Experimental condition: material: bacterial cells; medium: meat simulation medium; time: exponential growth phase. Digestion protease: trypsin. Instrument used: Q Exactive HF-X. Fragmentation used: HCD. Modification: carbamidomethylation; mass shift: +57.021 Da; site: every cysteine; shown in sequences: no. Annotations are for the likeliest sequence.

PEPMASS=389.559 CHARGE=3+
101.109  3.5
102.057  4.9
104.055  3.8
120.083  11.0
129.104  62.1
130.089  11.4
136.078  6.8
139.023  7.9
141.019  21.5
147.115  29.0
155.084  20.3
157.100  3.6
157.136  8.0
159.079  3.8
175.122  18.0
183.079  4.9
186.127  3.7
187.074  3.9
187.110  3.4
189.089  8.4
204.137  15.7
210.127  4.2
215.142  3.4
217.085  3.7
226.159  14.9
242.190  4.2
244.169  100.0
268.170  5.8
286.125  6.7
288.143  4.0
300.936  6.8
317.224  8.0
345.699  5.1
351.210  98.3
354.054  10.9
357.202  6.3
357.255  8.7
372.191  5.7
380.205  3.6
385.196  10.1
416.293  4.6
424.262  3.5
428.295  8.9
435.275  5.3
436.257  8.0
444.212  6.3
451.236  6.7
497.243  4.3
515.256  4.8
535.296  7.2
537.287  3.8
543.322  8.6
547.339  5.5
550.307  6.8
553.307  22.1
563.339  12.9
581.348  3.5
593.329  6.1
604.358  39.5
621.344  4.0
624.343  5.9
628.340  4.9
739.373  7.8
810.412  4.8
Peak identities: 101.11 is imm. K, 102.06 is imm. E, 129.10 is y1-H2O, 130.09 is y1-NH3, 147.12 is y1, 155.08 is a2, 183.08 is b2, 226.16 is y2-H2O, 244.17 is y2, 268.17 is a3, 357.26 is y3, 424.26 is b4, 428.30 is y4, 436.26 is y8^2, 444.21 is int. KEAD, 535.30 is b5-H2O, 543.32 is y5, 553.31 is b5, 624.34 is b6, 739.37 is b7, 810.41 is b8
Leading candidate: E[-18.0106]AIKEADAIPK, probability 75%; or EAIKE[-18.0106]ADAIPK, probability 10%
The fragments leave the site open.
Source protein: Pyruvate dehydrogenase E1 component subunit alpha (pdhA, A0A1D2LH44)